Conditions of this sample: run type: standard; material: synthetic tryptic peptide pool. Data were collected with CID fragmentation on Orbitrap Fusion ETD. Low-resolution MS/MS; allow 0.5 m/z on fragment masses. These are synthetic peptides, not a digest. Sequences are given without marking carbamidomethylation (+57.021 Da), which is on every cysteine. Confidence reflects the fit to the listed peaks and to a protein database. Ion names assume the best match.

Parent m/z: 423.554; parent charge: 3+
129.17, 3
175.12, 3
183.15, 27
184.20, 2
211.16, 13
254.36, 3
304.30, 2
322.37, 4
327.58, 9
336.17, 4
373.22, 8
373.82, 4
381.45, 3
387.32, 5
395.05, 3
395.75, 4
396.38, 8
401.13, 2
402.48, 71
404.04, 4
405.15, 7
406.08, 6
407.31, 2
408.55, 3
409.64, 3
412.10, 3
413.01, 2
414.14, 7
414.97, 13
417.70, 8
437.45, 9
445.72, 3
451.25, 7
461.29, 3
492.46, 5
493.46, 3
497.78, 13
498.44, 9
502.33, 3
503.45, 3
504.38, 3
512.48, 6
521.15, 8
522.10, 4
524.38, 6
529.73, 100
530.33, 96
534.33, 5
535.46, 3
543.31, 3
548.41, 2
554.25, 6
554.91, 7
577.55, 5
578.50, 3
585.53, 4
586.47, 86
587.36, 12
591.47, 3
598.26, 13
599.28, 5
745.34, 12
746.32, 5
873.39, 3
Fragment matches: 175.12 y1, 183.15 a2, 211.16 b2, 304.30 y2, 327.58 b6-H2O++ or b6-NH3++, 373.22 y5++, 396.38 b4, 437.45 y6++, 451.25 y3, 524.38 b5, 529.73 y8++, 586.47 y9++, 598.26 y4, 599.28 y4 M+1, 745.34 y5, 746.32 y5 M+1, 873.39 y6
Candidates:
  PLGQKFFM(ox)ER, 99%
Modified residues: oxidation on M8
Elemental formula: C58H89N15O15S
Monoisotopic mass: 1267.6383 Da
Explained intensity: 46%
Cleavages seen: 8 of 9
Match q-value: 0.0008